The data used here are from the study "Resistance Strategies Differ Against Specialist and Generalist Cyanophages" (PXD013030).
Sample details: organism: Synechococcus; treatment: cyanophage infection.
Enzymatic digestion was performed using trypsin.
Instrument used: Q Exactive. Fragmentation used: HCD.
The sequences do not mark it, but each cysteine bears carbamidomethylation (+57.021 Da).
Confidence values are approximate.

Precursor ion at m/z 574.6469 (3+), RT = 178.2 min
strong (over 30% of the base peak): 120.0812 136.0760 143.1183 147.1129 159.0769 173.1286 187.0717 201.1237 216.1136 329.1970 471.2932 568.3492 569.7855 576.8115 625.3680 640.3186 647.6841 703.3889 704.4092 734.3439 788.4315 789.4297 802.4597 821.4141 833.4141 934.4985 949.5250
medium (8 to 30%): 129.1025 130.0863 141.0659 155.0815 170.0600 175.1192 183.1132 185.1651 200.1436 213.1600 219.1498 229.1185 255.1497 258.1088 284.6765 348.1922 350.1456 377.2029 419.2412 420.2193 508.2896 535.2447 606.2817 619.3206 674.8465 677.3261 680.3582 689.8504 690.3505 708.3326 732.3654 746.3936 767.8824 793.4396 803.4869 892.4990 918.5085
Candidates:
- GDALDHVLLYGPPGLGK | 99%
Formula: C79H124N20O23
Theoretical neutral mass: 1720.9148 Da
Precursor mass error: +2.3 ppm
Backbone bonds with an ion: 8 of 16
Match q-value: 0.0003
Matched peaks: 129.10 y1-H2O+, 130.09 y1-NH3+, 136.08 imm(Y), 147.11 y1+, 284.68 y6++, 471.29 y5+, 568.35 y6+, 625.37 y7+, 674.85 b13++, 708.33 b7+, 788.43 y8+, 789.43 y8+ isotope, 821.41 b8+, 934.50 b9+
Probable second peptide in the scan: SIFVGNLPFR [z=2] - 175.12 y1+, 201.12 b2+, 348.19 b3+, 419.24 y3+, 703.39 y6+, 802.46 y7+, 949.53 y8+